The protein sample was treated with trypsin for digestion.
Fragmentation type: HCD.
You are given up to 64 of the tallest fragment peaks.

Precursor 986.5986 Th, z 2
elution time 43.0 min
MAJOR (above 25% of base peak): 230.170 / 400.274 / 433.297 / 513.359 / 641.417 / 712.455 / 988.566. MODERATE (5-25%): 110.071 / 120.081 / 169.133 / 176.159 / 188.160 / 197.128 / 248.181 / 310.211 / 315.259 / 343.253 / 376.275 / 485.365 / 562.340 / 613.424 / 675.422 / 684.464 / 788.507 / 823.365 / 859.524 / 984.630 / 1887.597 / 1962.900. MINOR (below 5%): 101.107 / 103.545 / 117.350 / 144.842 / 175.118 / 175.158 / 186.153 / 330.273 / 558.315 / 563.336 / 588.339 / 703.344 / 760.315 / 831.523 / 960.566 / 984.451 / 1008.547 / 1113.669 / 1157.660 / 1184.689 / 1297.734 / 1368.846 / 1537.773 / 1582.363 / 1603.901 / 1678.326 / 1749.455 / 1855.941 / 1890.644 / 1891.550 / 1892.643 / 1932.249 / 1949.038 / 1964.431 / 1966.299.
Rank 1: (tmt)-LGIQAFEPVLIEGK(tmt)
Confidence: probable
Competing matches: none
Molecular formula: C87[13C]8H156N18[15N]2O24
Mass error: +0.8 ppm
Share of listed intensity explained: 78%
Bonds covered: 12 of 13
Order not fixed by the main ion series: P8-V9
Annotated peaks: 120.081 [imm. F], 169.133 [internal PV-CO], 197.128 [internal PV], 230.170 [tag ion], 310.211 [internal PVL], 315.259 [a1], 343.253 [b1], 376.275 [y1], 400.274 [b2], 433.297 [y2], 485.365 [a3], 513.359 [b3], 562.340 [y3], 613.424 [a4], 641.417 [b4], 675.422 [y4], 684.464 [a5], 712.455 [b5], 788.507 [y5], 831.523 [a6], 859.524 [b6], 960.566 [a7], 984.630 [y7], 988.566 [b7], 1113.669 [y8], 1184.689 [b9]